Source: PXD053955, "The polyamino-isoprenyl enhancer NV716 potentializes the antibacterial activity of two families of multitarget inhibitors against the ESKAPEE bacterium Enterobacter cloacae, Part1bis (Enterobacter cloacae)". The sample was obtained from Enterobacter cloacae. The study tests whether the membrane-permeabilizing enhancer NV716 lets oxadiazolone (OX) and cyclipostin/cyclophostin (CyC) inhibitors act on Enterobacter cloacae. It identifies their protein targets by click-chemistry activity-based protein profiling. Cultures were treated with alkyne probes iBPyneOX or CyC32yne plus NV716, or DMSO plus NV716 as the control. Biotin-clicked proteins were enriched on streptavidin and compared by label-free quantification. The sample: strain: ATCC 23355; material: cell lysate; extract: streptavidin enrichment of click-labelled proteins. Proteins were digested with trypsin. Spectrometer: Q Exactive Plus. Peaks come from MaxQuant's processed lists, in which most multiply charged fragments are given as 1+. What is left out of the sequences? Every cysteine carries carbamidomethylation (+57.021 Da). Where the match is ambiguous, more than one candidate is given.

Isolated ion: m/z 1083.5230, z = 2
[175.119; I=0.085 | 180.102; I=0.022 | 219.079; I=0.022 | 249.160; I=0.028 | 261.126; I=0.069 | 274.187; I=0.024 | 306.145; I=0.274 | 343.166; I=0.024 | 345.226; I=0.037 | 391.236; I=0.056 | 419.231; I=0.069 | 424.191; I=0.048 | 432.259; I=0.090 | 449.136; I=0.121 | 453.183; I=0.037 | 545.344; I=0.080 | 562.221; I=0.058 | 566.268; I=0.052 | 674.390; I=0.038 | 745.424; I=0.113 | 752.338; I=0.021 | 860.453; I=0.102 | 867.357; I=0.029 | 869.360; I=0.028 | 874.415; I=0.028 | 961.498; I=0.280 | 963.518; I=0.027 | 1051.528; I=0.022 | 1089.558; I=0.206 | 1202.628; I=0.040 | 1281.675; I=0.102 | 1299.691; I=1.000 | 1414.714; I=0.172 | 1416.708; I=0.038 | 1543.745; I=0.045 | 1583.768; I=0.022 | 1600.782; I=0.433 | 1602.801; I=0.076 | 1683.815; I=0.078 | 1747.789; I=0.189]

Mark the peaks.
175.119: y1; 274.187: y2; 345.226: y3; 432.259: y4; 545.344: y5; 674.390: y6; 745.424: y7; 860.453: y8; 961.498: y9; 1089.558: y10; 1202.628: y11; 1299.691: y12; 1414.714: y13; 1543.745: y14; 1600.782: y15; 1747.789: y16; 874.415: y16 2+; 306.145: b3; 419.231: b4; 566.268: b5; 752.338: b7; 867.357: b8; 1281.675: y12-H2O; 1583.768: y15-NH3; 1683.815: y16-CH4SO; 391.236: a4; 1051.528: p-CH4SO 2+; 261.126: int(IM(ox)); 424.191: int(YIM(ox)); 449.136: int(M(ox)GED)

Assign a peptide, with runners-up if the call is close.
- AAYIM(ox)GEDPLQTDAELSAVR (confidence 0.99)